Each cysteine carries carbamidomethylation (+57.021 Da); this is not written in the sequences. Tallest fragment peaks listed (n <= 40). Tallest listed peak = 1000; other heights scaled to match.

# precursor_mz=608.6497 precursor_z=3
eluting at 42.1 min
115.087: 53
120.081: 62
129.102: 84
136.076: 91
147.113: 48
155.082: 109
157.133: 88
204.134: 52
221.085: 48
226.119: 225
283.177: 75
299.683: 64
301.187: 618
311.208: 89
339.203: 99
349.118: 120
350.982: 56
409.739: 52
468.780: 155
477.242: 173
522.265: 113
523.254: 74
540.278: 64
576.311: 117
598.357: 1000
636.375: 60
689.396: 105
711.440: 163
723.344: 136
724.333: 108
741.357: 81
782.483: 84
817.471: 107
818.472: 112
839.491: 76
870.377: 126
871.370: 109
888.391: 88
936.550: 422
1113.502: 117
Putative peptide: GPNTGLSGGM(+15.99)PGALPSLPGK 99%
Modified residues: oxidation on M10
Chemical formula: C78H130N22O26S
Monoisotopic mass: 1822.9247 Da
Precursor error: +1.4 ppm
Intensity explained: 78%
Bond coverage: 11 of 19
Organism: Homo sapiens
Annotation: 129.10 y(1)-H2O | 147.11 y(1) | 155.08 b(2) | 204.13 y(2) | 226.12 int PGA | 283.18 y(3)-H2O | 299.68 y(6)²⁺ | 301.19 y(3) | 339.20 int PGAL | 349.12 int SGGM(+15.99) | 468.78 y(10)²⁺ | 522.27 b(6)-H2O | 523.25 b(6)-NH3 | 540.28 b(6) | 598.36 y(6) | 711.44 y(7) | 723.34 b(9)-H2O | 724.33 b(9)-NH3 | 741.36 b(9) | 782.48 y(8) | 839.49 y(9) | 870.38 b(10)-H2O | 871.37 b(10)-NH3 | 888.39 b(10) | 936.55 y(10) | 1113.50 b(13)

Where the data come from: Sample source (organism): Homo sapiens. Peptides were fragmented with HCD.